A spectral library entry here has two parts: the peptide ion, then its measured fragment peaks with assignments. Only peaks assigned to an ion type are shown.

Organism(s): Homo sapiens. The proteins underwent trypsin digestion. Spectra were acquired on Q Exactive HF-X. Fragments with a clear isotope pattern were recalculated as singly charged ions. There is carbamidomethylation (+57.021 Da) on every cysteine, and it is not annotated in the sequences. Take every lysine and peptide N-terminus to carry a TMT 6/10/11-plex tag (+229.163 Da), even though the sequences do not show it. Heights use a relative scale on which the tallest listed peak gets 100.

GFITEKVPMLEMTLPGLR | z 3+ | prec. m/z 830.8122
m/z:102.055 rel:1 label:immonium E
m/z:104.053 rel:1 label:immonium M
m/z:112.087 rel:1 label:immonium R-17
m/z:120.081 rel:5 label:immonium F
m/z:155.082 rel:3 label:int PG
m/z:158.092 rel:2 label:y1-17
m/z:175.119 rel:14 label:y1
m/z:201.106 rel:1 label:int PM-28
m/z:229.101 rel:2 label:int PM
m/z:230.170 rel:30 label:tag ion
m/z:268.166 rel:3 label:int LPG
m/z:287.193 rel:6 label:b1
m/z:342.185 rel:2 label:int PML
m/z:406.265 rel:3 label:a2
m/z:425.251 rel:11 label:y4-17
m/z:434.260 rel:7 label:b2
m/z:442.277 rel:9 label:y4
m/z:471.228 rel:2 label:int PMLE
m/z:519.350 rel:3 label:a3
m/z:547.344 rel:5 label:b3
m/z:588.356 rel:1 label:int TEK
m/z:648.393 rel:3 label:b4
m/z:656.410 rel:3 label:y6
m/z:777.435 rel:7 label:b5
m/z:787.450 rel:4 label:y7
m/z:916.493 rel:5 label:y8
m/z:1029.086 rel:1 label:y16^2+
m/z:1029.580 rel:6 label:y9
m/z:1134.693 rel:36 label:b6
m/z:1160.616 rel:3 label:y10
m/z:1205.767 rel:24 label:a7
m/z:1233.762 rel:34 label:b7
m/z:1239.652 rel:1 label:y11-18
m/z:1257.669 rel:45 label:y11
m/z:1330.815 rel:2 label:b8
m/z:1356.738 rel:6 label:y12
m/z:1433.861 rel:3 label:a9
m/z:1461.856 rel:9 label:b9
m/z:1574.934 rel:6 label:b10
m/z:1675.987 rel:1 label:a11
m/z:1703.981 rel:18 label:b11
m/z:1713.998 rel:4 label:y13
m/z:1835.025 rel:7 label:b12
m/z:1918.062 rel:8 label:b13-18
m/z:1936.070 rel:8 label:b13
m/z:1944.086 rel:5 label:y15
m/z:2204.237 rel:2 label:y17
m/z:2490.426 rel:100 label:prec
P(correct): 99%

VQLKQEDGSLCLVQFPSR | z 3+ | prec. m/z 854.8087
m/z:101.071 rel:3 label:immonium Q
m/z:112.087 rel:2 label:immonium R-17
m/z:120.081 rel:4 label:immonium F
m/z:133.043 rel:2 label:immonium C(cam)
m/z:158.092 rel:1 label:y1-17
m/z:175.119 rel:12 label:y1
m/z:185.092 rel:1 label:int PS
m/z:230.170 rel:30 label:tag ion
m/z:246.127 rel:1 label:int LC-28
m/z:274.122 rel:1 label:int LC
m/z:301.243 rel:6 label:a1
m/z:329.238 rel:10 label:b1
m/z:342.177 rel:9 label:y3-17
m/z:359.204 rel:9 label:y3
m/z:457.297 rel:8 label:b2
m/z:489.245 rel:2 label:y4-17
m/z:506.272 rel:5 label:y4
m/z:542.387 rel:2 label:a3
m/z:570.381 rel:3 label:b3
m/z:634.330 rel:6 label:y5
m/z:733.400 rel:4 label:y6
m/z:899.643 rel:2 label:a4
m/z:927.639 rel:6 label:b4
m/z:1006.511 rel:6 label:y8
m/z:1027.702 rel:3 label:a5
m/z:1055.698 rel:4 label:b5
m/z:1117.593 rel:7 label:y17^2+
m/z:1156.747 rel:3 label:a6
m/z:1184.740 rel:7 label:b6
m/z:1263.650 rel:21 label:y11
m/z:1299.767 rel:30 label:b7
m/z:1356.791 rel:3 label:b8
m/z:1378.677 rel:5 label:y12
m/z:1415.826 rel:3 label:a9
m/z:1425.809 rel:2 label:b9-18
m/z:1443.820 rel:8 label:b9
m/z:1507.720 rel:3 label:y13
m/z:1528.911 rel:3 label:a10
m/z:1538.894 rel:2 label:b10-18
m/z:1556.906 rel:9 label:b10
m/z:1618.756 rel:1 label:y14-17
m/z:1635.775 rel:3 label:y14
m/z:1699.917 rel:1 label:b11-17
m/z:1716.937 rel:16 label:b11
m/z:1802.021 rel:2 label:a12
m/z:1830.020 rel:10 label:b12
m/z:1929.090 rel:7 label:b13
m/z:1993.037 rel:4 label:y15
m/z:2057.140 rel:4 label:b14
m/z:2106.119 rel:3 label:y16
m/z:2204.212 rel:2 label:b15
m/z:2217.166 rel:4 label:y17-17
m/z:2562.412 rel:100 label:prec
P(correct): 99%

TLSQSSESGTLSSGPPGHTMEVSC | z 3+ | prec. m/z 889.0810
m/z:101.071 rel:4 label:immonium Q
m/z:102.055 rel:10 label:immonium E
m/z:110.071 rel:13 label:immonium H
m/z:133.043 rel:16 label:immonium C(cam)
m/z:155.081 rel:4 label:int GP
m/z:159.076 rel:5 label:int GT
m/z:179.048 rel:84 label:y1
m/z:199.071 rel:12 label:int SE-18
m/z:201.123 rel:6 label:int LS
m/z:217.082 rel:7 label:int SE
m/z:228.098 rel:15 label:int SGT-18
m/z:230.170 rel:24 label:tag ion
m/z:239.114 rel:4 label:int HT
m/z:246.109 rel:5 label:int SGT
m/z:248.070 rel:6 label:y2-18
m/z:252.134 rel:4 label:int GPP
m/z:266.081 rel:100 label:y2
m/z:331.218 rel:14 label:b1
m/z:365.149 rel:4 label:y3
m/z:389.193 rel:8 label:int PPGH
m/z:444.302 rel:22 label:b2
m/z:490.240 rel:4 label:int PPGHT
m/z:499.197 rel:4 label:int HTME
m/z:513.325 rel:4 label:b3-18
m/z:531.334 rel:19 label:b3
m/z:641.382 rel:5 label:b4-18
m/z:653.268 rel:3 label:int PGHTME
m/z:659.392 rel:42 label:b4
m/z:728.414 rel:6 label:b5-18
m/z:746.425 rel:47 label:b5
m/z:805.460 rel:3 label:a6
m/z:815.445 rel:28 label:b6-18
m/z:833.457 rel:22 label:b6
m/z:934.505 rel:9 label:a7
m/z:944.487 rel:22 label:b7-18
m/z:962.500 rel:46 label:b7
m/z:1017.412 rel:10 label:y9
m/z:1031.519 rel:8 label:b8-18
m/z:1049.530 rel:23 label:b8
m/z:1088.541 rel:10 label:b9-18
m/z:1106.553 rel:18 label:b9
m/z:1114.464 rel:39 label:y10
m/z:1142.543 rel:4 label:b21-17^2+
m/z:1171.484 rel:10 label:y11
m/z:1179.603 rel:4 label:a10
m/z:1189.590 rel:40 label:b10-18
m/z:1207.599 rel:30 label:b10
m/z:1320.684 rel:4 label:b11
m/z:1345.547 rel:10 label:y13
m/z:1533.754 rel:5 label:b14-18
m/z:1551.770 rel:9 label:b14
m/z:1911.950 rel:3 label:a18
m/z:1939.954 rel:10 label:b18
m/z:2301.079 rel:11 label:b21
P(correct): 99%